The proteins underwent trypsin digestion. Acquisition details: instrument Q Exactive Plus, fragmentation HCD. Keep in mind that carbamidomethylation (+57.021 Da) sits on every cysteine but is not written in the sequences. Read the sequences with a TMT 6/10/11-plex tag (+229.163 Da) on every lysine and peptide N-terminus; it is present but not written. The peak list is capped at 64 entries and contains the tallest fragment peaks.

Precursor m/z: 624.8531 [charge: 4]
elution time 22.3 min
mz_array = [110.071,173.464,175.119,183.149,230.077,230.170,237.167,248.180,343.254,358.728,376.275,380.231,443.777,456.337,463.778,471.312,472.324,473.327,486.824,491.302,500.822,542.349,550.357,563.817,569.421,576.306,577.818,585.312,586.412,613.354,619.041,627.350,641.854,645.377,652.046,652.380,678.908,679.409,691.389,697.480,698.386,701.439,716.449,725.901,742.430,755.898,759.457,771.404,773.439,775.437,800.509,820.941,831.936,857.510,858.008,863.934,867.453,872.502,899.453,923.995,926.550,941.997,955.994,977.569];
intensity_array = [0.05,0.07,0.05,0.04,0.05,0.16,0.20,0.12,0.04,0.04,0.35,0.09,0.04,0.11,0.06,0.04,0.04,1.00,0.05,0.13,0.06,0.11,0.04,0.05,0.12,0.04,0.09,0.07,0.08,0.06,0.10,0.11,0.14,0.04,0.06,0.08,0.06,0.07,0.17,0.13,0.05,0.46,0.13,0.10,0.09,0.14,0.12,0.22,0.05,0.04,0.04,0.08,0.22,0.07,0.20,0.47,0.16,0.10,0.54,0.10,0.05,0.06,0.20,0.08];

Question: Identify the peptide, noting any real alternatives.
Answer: GIAAPM(ox)ERPNIDTDAIIPK
Conf.: 0.99

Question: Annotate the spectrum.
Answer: 230.170 is tag ion; 237.167 is y2^2; 376.275 is y1; 471.312 is b3; 473.327 is y2; 542.349 is b4; 576.306 is b9-NH3^2; 586.412 is y3; 698.386 is b11^2; 755.898 is b12^2; 863.934 is b14^2; 899.453 is b15^2; 955.994 is b16^2